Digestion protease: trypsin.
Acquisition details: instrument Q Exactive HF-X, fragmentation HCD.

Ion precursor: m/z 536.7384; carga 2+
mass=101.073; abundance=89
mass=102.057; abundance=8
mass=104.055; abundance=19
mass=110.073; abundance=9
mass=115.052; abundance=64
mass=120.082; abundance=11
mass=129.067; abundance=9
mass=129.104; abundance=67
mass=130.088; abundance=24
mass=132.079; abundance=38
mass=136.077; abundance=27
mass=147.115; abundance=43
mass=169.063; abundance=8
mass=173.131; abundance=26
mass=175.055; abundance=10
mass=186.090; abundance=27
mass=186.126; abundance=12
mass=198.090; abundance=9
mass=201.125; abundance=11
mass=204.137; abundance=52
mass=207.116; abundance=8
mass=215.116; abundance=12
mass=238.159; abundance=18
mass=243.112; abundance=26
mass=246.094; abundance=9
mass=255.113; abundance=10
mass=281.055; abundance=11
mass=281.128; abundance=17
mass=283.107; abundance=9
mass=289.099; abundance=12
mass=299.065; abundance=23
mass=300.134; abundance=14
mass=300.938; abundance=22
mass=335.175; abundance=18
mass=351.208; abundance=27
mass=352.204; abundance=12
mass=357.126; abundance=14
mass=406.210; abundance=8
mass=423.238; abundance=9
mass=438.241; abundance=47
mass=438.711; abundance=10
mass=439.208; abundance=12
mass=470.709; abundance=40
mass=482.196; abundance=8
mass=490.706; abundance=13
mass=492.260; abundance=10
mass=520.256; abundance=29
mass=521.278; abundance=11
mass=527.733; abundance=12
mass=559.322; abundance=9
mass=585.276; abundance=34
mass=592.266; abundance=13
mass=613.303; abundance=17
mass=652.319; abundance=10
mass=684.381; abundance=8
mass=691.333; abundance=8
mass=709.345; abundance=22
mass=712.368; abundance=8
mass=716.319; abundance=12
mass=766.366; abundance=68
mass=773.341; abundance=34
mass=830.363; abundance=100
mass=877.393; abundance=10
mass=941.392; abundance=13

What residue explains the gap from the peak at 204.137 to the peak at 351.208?
Taking the difference yields 147.071, in agreement with phenylalanine (F), residue mass 147.068.

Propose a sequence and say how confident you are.
* GGQGGMM(ox)SFGK, probability 0.95

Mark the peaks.
Imm-Q 101.07
Imm-M 104.06
b2 115.05
Imm-F 120.08
y1-H2O 129.10
y1-NH3 130.09
y1 147.12
GQ internal 186.09
y2-H2O 186.13
y2 204.14
a3 215.12
b3 243.11
GGM internal 246.09
b4-NH3 283.11
b4 300.13
y3 351.21
y4 438.24
y9-H2O++ 470.71
y5-CH4SO 521.28
prec-H2O++ 527.73
y5 585.28
y6-CH4SO 652.32
y7-CH4SO 709.35
y6 716.32
y8-CH4SO 766.37
y7 773.34
y8 830.36
y9-NH3 941.39